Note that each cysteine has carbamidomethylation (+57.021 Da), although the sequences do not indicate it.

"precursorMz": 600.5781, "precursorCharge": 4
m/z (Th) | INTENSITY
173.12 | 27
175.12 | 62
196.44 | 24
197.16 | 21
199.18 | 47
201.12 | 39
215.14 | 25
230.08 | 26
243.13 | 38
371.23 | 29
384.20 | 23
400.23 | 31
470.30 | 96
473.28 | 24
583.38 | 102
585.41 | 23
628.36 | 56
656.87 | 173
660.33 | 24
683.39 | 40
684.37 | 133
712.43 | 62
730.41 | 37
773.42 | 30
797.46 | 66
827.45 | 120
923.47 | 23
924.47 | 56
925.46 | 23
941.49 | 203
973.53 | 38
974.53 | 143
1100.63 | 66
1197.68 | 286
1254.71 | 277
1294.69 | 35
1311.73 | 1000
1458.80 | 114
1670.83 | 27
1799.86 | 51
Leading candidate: KLEVLEDNFGGPFRLPNGQIR
Probability: 99%
Other candidates: none close
Mods: none
Formula: C108H171N31O31
Calculated monoisotopic mass: 2398.2757 Da
Precursor error: +3.1 ppm
Explained intensity: 78%
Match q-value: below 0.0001
Organism: Sordaria macrospora
Observed mass: 2398.283 Da
Order taken from the database: K1-E3, F13-R14, P16-N17, G18-I20
Matched peaks:
mz,ion
175.12,y1
473.28,y4
684.37,y6
797.46,y7
1100.63,y9
1197.68,y10
1254.71,y11
1311.73,y12
1458.80,y13
371.23,b3
470.30,b4
583.38,b5
712.43,b6
827.45,b7
941.49,b8
1294.69,y12-NH3
1670.83,y15-NH3
1799.86,y16-NH3
923.47,b8-H2O
924.47,b8-NH3
215.14,LE-CO internal
230.08,DN internal
243.13,LE internal

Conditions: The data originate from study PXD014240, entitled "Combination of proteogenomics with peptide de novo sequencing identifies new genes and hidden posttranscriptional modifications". The sample under study is from Sordaria macrospora. Sample conditions: strain: R19027 (wild type); genotype: wild type; genome: PRJNA391581; material: mycelium; time: 7 days; medium: BMM liquid medium; method: trypsin digestion, pH 8. Enzyme: trypsin.